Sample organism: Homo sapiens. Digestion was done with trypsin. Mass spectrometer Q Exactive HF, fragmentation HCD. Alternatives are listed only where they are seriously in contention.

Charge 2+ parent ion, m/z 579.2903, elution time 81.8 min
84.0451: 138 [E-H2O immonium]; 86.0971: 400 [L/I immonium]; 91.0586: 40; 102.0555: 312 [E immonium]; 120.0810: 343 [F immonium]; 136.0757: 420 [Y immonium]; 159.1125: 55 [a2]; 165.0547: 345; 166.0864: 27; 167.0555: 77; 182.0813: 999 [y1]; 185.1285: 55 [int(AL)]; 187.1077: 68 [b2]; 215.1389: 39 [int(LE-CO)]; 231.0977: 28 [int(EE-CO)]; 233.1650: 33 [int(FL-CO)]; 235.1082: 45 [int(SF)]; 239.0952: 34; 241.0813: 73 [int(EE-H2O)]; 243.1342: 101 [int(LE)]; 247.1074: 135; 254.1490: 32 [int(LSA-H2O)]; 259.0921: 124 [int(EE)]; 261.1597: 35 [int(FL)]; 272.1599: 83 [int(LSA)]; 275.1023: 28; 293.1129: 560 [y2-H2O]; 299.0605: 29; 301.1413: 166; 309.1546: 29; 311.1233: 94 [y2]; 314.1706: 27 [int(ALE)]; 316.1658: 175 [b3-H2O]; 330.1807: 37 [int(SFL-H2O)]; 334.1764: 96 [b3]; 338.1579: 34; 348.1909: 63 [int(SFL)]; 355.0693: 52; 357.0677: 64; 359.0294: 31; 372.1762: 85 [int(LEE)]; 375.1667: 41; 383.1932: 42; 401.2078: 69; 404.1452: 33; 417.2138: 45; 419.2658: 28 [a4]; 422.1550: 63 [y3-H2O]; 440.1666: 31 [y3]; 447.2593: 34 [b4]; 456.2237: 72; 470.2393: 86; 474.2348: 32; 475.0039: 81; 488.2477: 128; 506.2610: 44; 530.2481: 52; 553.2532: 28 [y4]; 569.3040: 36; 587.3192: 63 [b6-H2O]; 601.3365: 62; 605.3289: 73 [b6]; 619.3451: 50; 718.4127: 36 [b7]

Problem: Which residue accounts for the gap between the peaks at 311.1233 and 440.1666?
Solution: The spacing comes out at 129.0433. That corresponds to glutamate (E), residue mass 129.0426.

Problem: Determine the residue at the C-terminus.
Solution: Y, that is, tyrosine.

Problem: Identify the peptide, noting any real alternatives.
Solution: VSFLSALEEY
Est. probability: 99%

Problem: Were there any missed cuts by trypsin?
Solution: None were missed.

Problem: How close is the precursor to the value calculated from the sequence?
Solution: Error in ppm: +0.7 (calculated m/z 579.2899).

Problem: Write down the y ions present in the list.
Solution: y1, y2, y3 and y4.